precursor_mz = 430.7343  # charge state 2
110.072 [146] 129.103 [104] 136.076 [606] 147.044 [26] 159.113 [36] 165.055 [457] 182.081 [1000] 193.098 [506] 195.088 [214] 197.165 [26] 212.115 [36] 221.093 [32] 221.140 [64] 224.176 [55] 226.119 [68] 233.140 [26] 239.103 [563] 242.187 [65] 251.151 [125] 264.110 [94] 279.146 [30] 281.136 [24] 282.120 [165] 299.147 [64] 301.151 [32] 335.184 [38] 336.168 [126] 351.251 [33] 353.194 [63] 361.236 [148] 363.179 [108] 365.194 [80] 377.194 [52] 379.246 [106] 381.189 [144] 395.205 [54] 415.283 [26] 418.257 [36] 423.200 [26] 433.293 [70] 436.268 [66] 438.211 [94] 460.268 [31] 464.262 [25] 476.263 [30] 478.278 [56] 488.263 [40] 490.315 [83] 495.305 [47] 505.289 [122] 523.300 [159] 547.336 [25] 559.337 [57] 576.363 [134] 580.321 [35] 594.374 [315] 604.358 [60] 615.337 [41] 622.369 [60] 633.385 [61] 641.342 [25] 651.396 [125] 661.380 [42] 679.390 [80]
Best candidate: KLHGSVGY, probability 99%
Elemental formula: C39H61N11O11; Calculated monoisotopic mass: 859.4552 Da; Mass error: -1.3 ppm; Intensity explained: 63%; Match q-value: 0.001; Source protein: Lupus La protein (ssb-1, O01806); Position in protein: 252-259; Taxon: Caenorhabditis elegans; Neutral mass: 859.454 Da
Fragment annotation:
182.081	y1
136.076	Imm-Y
239.103	y2
594.374	a6
195.088	int. HG
282.120	int. HGS
523.300	b5
361.236	b3-18
110.072	Imm-H
381.189	int. HGSV
651.396	a7
251.151	int. LH
505.289	b5-18
379.246	b3
264.110	int. HGS-18
679.390	b7
436.268	b4
242.187	b2
622.369	b6
604.358	b6-18
224.176	b2-18
395.205	int. LHGS
495.305	a5
661.380	b7-18
418.257	b4-18
351.251	a3
301.151	int. GSVG
221.093	y2-18

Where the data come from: Sample origin: Caenorhabditis elegans. Experimental condition: strain: syp-4::ha(ie29); gfp::cosa-1(meIs8); genotype: HA-tagged SYP-4, GFP-tagged COSA-1; material: meiotic nuclei from germline; time: young adult (48 hours after L1); medium: peptone-enriched nematode growth medium with E. coli OP50; treatment: bait: anti-HA antibody (SYP-4::HA); extract: anti-HA immunoprecipitation, in-gel digestion. Proteins were subjected to digestion with chymotrypsin.